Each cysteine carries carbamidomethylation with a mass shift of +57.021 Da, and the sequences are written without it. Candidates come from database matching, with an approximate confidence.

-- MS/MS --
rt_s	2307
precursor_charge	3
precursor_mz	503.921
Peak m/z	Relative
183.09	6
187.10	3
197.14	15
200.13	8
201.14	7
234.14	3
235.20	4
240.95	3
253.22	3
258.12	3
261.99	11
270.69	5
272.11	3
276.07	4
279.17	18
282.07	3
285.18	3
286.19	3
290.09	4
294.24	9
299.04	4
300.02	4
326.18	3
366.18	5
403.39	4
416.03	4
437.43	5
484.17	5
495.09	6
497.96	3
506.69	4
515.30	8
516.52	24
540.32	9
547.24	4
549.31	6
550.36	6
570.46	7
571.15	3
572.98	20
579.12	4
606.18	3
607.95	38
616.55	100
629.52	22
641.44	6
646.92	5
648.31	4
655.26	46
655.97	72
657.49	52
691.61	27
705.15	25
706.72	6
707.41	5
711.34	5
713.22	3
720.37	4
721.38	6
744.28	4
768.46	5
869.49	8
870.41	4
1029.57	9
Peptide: PVVGQCTIDHLDR
P(correct): 0.99
Modifications: only the fixed ones
Elemental formula: C63H104N20O21S
Calculated monoisotopic mass: 1508.7406 Da
Matched intensity: 32%
Measured neutral mass: 1508.741 Da
Order taken from the database: P1-V2, G4-Q5, D12-R13
Identified fragments:
| m/z | ion |
|---|---|
| 197.14 | b2 |
| 270.69 | y4 2+ |
| 279.17 | b3-NH3 |
| 290.09 | y2 |
| 403.39 | y3 |
| 515.30 | y8 2+ |
| 540.32 | y4 |
| 607.95 | y10 2+ |
| 641.44 | b6 |
| 655.26 | y5 |
| 657.49 | y11 2+ |
| 768.46 | y6 |
| 869.49 | y7 |
| 870.41 | y7 isotope |
| 1029.57 | y8 |

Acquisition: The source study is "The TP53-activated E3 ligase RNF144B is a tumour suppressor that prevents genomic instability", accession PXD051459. The sample was prepared from Mus musculus. Conditions of this sample: material: oncogene-expressing (E1A, HRas G12V) mouse embryonic fibroblasts; genotype: control shRNA (Renilla); medium: DMEM with 10% FBS. Protease used: trypsin. The instrument was Orbitrap Eclipse, and the fragmentation method was HCD. Fragment tolerance: 0.5 m/z.